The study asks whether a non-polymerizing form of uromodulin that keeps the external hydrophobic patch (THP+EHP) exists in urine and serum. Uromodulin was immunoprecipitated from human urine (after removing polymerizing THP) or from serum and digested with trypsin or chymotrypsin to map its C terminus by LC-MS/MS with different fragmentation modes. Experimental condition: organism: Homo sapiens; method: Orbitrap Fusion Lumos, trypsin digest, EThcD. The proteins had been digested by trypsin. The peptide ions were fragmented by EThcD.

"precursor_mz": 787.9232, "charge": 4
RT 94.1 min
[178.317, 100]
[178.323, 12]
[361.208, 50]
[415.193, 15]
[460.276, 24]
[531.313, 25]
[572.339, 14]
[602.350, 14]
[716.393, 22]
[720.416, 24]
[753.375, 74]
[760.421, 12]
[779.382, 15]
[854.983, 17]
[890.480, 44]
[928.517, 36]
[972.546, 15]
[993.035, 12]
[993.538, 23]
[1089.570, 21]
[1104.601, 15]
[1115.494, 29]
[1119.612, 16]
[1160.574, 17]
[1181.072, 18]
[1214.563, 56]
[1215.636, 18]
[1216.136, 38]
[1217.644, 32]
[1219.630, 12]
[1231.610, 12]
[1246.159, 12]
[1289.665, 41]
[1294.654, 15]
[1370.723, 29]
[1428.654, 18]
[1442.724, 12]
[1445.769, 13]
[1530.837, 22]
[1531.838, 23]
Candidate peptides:
1) QILEASGQKVPDSKPIFEFNPSHPLIEK - 0.90
Calculated monoisotopic mass: 3147.6605 Da | Precursor mass error: +1.0 ppm | Share of listed intensity explained: 43% | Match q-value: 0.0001 | Observed mass: 3147.664 Da | Order taken from the database: Q1-A5, Q8-K9, V10-S13, K14-I16, F19-S22, H23-I26, E27-K28
Peak assignments:
[178.317, 100] unassigned
[178.323, 12] unassigned
[361.208, 50] unassigned
[415.193, 15] unassigned
[460.276, 24] unassigned
[531.313, 25] unassigned
[572.339, 14] c5
[602.350, 14] unassigned
[716.393, 22] c7
[720.416, 24] z6
[753.375, 74] unassigned
[760.421, 12] unassigned
[779.382, 15] unassigned
[854.983, 17] c16(2+)
[890.480, 44] z15(2+)
[928.517, 36] c17(2+)
[972.546, 15] c9
[993.035, 12] c18(2+)
[993.538, 23] c18(2+) iso1
[1089.570, 21] z19(2+)
[1104.601, 15] unassigned
[1115.494, 29] unassigned
[1119.612, 16] unassigned
[1160.574, 17] unassigned
[1181.072, 18] unassigned
[1214.563, 56] unassigned
[1215.636, 18] c22(2+)
[1216.136, 38] c22(2+) iso1
[1217.644, 32] z21(2+)
[1219.630, 12] unassigned
[1231.610, 12] unassigned
[1246.159, 12] z22(2+)
[1289.665, 41] z23(2+)
[1294.654, 15] z11
[1370.723, 29] c13
[1428.654, 18] unassigned
[1442.724, 12] z12+H
[1445.769, 13] c26(2+)
[1530.837, 22] unassigned
[1531.838, 23] unassigned